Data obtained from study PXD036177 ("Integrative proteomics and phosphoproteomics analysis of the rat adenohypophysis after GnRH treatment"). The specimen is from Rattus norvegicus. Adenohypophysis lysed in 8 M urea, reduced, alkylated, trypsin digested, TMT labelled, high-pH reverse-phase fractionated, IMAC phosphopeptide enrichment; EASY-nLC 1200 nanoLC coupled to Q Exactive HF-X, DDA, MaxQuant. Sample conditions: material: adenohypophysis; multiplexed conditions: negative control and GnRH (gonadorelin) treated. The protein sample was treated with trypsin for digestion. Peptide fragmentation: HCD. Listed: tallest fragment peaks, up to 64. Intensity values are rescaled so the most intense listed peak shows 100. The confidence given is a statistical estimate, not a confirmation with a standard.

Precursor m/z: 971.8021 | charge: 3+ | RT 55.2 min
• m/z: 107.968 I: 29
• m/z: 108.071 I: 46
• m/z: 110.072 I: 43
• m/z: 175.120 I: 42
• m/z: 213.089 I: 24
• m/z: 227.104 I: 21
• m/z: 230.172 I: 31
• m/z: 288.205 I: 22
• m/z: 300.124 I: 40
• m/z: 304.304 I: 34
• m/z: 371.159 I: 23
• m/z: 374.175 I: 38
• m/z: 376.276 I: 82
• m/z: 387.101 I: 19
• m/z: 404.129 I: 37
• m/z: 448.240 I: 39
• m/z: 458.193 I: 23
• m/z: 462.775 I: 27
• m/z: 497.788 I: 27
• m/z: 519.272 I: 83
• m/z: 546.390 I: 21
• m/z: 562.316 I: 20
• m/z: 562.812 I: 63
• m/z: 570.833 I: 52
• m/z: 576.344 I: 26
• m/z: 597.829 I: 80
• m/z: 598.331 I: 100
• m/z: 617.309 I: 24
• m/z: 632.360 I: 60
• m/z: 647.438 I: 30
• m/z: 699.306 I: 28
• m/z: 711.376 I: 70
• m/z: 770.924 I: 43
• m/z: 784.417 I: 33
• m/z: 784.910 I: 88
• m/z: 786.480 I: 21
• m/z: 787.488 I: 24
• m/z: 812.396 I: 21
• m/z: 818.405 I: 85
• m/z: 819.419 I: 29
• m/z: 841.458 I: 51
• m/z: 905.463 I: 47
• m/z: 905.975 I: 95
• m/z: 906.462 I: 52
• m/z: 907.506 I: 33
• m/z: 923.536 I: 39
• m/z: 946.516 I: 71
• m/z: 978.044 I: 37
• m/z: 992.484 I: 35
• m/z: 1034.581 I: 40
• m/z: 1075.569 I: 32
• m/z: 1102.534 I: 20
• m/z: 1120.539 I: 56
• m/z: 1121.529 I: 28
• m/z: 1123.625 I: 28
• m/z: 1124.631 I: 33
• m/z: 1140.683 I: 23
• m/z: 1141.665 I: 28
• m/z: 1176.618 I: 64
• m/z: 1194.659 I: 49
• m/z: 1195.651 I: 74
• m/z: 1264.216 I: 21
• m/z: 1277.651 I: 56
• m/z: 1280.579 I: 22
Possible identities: {"[+229.1629]-WC[+57.0215]LESSQC[+57.0215]QDLTTESNLLAC[+57.0215]IR": "99%"}
Explained intensity: 32%
Bond coverage: 14 of 21
Source protein: Pro-opiomelanocortin (Pomc, P01194)
Protein positions: 27-48
Measured neutral mass: 2912.384 Da
Order not shown by the fragments: W1-E4, Q9-L11, S15-L17
Ion assignments: 175.120 = y_1; 288.205 = y_2; 448.240 = y_3; 519.272 = y_4; 632.360 = y_5; 946.516 = y_8; 1075.569 = y_9; 1176.618 = y_10; 1277.651 = y_11; 818.405 = b_4; 905.463 = b_5; 992.484 = b_6; 1120.539 = b_7; 1280.579 = b_8; 1102.534 = b_7-H2O; 404.129 = internal C[+57.0215]QD; 230.172 = cleaved tag; 906.462 = b_5 isotope